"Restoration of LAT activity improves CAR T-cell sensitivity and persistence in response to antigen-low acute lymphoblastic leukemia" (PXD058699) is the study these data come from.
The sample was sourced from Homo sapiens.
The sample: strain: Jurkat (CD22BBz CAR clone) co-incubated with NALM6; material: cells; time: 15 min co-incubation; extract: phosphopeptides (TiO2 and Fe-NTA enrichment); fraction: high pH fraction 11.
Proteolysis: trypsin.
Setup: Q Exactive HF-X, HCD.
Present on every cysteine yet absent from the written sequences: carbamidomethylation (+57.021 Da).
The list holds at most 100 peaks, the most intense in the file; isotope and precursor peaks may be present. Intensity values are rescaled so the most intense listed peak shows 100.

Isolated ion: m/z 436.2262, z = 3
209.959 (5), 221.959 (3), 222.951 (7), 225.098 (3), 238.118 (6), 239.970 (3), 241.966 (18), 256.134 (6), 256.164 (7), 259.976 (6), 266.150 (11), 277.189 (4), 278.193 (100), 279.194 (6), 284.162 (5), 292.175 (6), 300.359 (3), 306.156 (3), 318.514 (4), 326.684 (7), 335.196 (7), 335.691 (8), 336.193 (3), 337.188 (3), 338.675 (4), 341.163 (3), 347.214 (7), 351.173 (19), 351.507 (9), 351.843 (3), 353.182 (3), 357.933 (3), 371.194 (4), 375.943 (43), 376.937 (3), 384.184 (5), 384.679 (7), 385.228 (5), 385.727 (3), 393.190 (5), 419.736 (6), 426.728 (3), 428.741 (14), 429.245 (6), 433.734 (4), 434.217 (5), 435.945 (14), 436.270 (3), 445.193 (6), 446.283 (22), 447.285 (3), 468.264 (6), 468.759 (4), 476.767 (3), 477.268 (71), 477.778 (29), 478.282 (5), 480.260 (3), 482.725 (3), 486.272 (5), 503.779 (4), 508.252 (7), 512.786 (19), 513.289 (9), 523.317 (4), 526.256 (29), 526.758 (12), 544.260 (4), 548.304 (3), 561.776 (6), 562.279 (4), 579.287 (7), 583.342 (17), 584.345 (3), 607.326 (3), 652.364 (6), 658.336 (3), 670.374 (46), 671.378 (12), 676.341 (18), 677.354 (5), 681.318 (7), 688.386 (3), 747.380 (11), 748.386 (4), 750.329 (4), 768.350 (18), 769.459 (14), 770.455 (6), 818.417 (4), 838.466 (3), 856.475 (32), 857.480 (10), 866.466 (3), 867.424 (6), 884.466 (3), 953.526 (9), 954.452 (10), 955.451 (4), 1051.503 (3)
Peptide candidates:
- LAAPSVSHVS(+79.97)PR(+6.02) - 0.99
Modified residues: phosphorylation on S10 and a heavy SILAC label on R12; Elemental formula: C47[13C]6H90N17O19P; Calculated mass: 1305.6538 Da; Share of listed intensity explained: 64%; Protein: ATR-interacting protein (ATRIP, Q8WXE1); Organism: Homo sapiens; Order taken from the database: L1-A2, P11-R12
Ions assigned:
SH internal 225.098
b3 256.164
PSV-H2O internal 266.150
y2 278.193
y2 M+1 279.194
PSV internal 284.162
y5-H3PO4^2+ 292.175
y6-H3PO4^2+ 335.691
y6-H3PO4^2+ M+1 336.193
y5^2+ 341.163
y3-H3PO4 347.214
y9^3+ 351.173
y9^3+ M+1 351.507
y9^3+ M+2 351.843
PSVS internal 371.194
y6^2+ 384.679
y7-H3PO4^2+ 385.228
y7-H3PO4^2+ M+1 385.727
y8-H3PO4^2+ 428.741
y8-H3PO4^2+ M+1 429.245
y7^2+ 434.217
y3 445.193
y4-H3PO4 446.283
y4-H3PO4 M+1 447.285
y9-H3PO4^2+ 477.268
PSVSH internal 508.252
y10-H3PO4^2+ 512.786
y10-H3PO4^2+ M+1 513.289
y9^2+ 526.256
y9^2+ M+1 526.758
y4 544.260
y11-H3PO4^2+ 548.304
y10^2+ 561.776
y10^2+ M+1 562.279
y5-H3PO4 583.342
y5-H3PO4 M+1 584.345
PSVSHV internal 607.326
y6-H3PO4 670.374
y6-H3PO4 M+1 671.378
y5 681.318
y6 768.350
y8-H3PO4 856.475
y8-H3PO4 M+1 857.480
y7 867.424
y9-H3PO4 953.526
y8 954.452
y8 M+1 955.451
y9 1051.503